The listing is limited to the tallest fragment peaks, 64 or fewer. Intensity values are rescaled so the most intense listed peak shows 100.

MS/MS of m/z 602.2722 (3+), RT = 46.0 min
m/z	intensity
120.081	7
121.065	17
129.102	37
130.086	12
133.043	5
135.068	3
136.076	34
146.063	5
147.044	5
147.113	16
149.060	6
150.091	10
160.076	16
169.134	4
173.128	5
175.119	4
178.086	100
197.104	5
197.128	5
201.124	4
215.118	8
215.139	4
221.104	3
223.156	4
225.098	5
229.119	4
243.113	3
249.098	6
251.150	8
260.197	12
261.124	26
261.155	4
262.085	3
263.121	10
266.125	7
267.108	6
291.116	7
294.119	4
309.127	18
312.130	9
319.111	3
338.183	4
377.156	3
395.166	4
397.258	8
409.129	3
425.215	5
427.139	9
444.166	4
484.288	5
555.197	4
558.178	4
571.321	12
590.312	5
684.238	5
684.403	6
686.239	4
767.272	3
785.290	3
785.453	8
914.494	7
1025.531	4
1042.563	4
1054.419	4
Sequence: (+42.01)-YMC(+57.02)EHQETISSHLK [85%] or something else [15%]
Mods: acetylation on the N-terminus and carbamidomethylation on C3 | Molecular formula: C76H117N21O26S2 | Calculated monoisotopic mass: 1803.7920 Da | Error: +1.5 ppm | Backbone bonds with an ion: 10 of 13 | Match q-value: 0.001 | Observed mass: 1803.795 Da
Peak annotations:
120.081	7	none
121.065	17	none
129.102	37	y1-H2O
130.086	12	y1-NH3
133.043	5	imm. C(cam)
135.068	3	none
136.076	34	imm. Y
146.063	5	none
147.044	5	none
147.113	16	y1
149.060	6	none
150.091	10	none
160.076	16	none
169.134	4	none
173.128	5	int. IS-CO
175.119	4	none
178.086	100	a1
197.104	5	int. SH-CO
197.128	5	int. TI-H2O
201.124	4	int. IS
215.118	8	none
215.139	4	int. TI
221.104	3	none
223.156	4	int. HL-CO
225.098	5	int. SH
229.119	4	none
243.113	3	none
249.098	6	int. EH-H2O
251.150	8	int. HL
260.197	12	y2
261.124	26	none
261.155	4	none
262.085	3	none
263.121	10	none
266.125	7	int. HQ
267.108	6	int. EH
291.116	7	none
294.119	4	int. SSH-H2O
309.127	18	a2
312.130	9	int. SSH
319.111	3	b2-H2O
338.183	4	int. SHL
377.156	3	int. EHQ-H2O
395.166	4	int. EHQ
397.258	8	y3
409.129	3	int. C(+57.02)EH-H2O
425.215	5	int. ISSH
427.139	9	int. C(+57.02)EH
444.166	4	none
484.288	5	y4
555.197	4	int. C(+57.02)EHQ
558.178	4	int. MC(+57.02)EH
571.321	12	y5
590.312	5	y10 2+
684.238	5	none
684.403	6	y6
686.239	4	none
767.272	3	none
785.290	3	none
785.453	8	y7
914.494	7	y8
1025.531	4	y9-NH3
1042.563	4	y9
1054.419	4	none

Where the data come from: The sample was digested using trypsin. The peptides were measured on Q Exactive.